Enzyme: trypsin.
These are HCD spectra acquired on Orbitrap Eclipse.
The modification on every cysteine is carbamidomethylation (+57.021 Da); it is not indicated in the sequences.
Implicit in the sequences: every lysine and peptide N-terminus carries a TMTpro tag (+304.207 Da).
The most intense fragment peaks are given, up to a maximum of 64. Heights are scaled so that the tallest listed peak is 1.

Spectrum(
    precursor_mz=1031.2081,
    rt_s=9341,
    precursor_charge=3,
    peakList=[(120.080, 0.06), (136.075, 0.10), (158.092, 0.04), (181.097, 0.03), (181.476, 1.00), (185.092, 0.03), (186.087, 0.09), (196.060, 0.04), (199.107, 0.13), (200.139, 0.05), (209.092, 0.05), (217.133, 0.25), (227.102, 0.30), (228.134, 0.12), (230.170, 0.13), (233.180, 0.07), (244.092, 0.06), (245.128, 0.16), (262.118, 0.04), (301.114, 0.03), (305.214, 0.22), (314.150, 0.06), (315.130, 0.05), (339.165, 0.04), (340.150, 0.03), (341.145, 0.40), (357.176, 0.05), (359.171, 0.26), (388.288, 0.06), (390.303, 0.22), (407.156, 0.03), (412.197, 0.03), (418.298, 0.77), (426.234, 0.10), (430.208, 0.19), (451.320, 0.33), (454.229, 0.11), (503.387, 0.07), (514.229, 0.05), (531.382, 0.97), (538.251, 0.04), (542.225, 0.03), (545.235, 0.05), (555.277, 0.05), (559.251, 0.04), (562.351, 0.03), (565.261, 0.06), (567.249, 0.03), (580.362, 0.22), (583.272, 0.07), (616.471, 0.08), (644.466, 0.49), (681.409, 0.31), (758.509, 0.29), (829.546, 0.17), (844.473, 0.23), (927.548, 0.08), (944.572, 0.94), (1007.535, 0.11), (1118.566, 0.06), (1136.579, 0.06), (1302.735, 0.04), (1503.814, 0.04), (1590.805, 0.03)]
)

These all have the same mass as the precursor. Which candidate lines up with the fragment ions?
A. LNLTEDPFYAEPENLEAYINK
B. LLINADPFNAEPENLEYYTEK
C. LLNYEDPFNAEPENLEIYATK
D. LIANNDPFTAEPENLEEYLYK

Pick B, LLINADPFNAEPENLEYYTEK. b and y ions with a match: 2 for A, 13 for B, 3 for C and 3 for D.

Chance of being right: 99%
Labelled peaks:
120.080 → immonium F
136.075 → immonium Y
158.092 → int(NA-CO)
186.087 → int(NA)
199.107 → int(EP-CO)
200.139 → int(IN-CO)
209.092 → int(EP-H2O)
217.133 → int(PF-CO)
227.102 → int(EP)
228.134 → int(IN)
244.092 → int(EN)
245.128 → int(PF)
262.118 → int(FN)
301.114 → int(NAD)
305.214 → whole tag
315.130 → int(NAE)
339.165 → int(ENL-H2O)
341.145 → int(PEN)
357.176 → int(ENL)
359.171 → int(PFN)
390.303 → a1
418.298 → b1
430.208 → int(PFNA)
451.320 → y1
454.229 → int(PENL)
503.387 → a2
531.382 → b2
559.251 → int(PFNAE)
562.351 → y2-H2O
580.362 → y2
583.272 → int(PENLE)
616.471 → a3
644.466 → b3
681.409 → y3
758.509 → b4
829.546 → b5
844.473 → y4
927.548 → b6-NH3
944.572 → b6
1007.535 → y5
1118.566 → y6-H2O
1136.579 → y6
1302.735 → b9